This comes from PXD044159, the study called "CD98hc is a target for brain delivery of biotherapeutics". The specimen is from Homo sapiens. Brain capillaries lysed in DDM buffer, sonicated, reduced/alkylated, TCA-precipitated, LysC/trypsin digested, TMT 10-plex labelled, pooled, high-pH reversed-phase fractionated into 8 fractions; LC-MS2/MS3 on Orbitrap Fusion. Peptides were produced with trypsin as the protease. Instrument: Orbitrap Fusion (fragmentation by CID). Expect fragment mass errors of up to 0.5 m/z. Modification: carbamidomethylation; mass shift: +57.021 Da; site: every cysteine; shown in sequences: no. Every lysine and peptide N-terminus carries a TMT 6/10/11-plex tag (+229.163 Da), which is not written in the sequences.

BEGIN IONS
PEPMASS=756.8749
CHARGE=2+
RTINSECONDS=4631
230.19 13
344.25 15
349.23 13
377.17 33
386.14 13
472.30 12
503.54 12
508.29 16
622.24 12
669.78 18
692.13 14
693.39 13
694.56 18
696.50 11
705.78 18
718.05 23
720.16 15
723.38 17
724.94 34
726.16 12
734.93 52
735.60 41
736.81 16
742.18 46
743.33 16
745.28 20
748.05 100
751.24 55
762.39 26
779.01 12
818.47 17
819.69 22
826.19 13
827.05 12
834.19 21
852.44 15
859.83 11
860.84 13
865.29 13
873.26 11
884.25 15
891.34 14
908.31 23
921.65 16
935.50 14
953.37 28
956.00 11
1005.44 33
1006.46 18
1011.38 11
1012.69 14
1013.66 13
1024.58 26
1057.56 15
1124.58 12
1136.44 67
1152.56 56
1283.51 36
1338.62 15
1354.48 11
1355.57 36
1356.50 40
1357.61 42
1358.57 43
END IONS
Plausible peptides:
1. FMNETTAQWR	99%
Modifications: only the fixed ones
Calculated mass: 1511.7394 Da
Mass error: -2.7 ppm
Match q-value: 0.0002
Organism: Homo sapiens
Measured neutral mass: 1511.735 Da
Residues the ladder does not order: none
Peaks accounted for:
mz,ion
349.23,a1
377.17,b1
508.29,b2
622.24,b3
723.38,a4
745.28,y6-NH3
748.05,p-H2O^2
751.24,b4
762.39,y6
852.44,b5
891.34,y7
935.50,b6-H2O
953.37,b6
1005.44,y8
1024.58,b7
1136.44,y9
1152.56,b8
1338.62,b9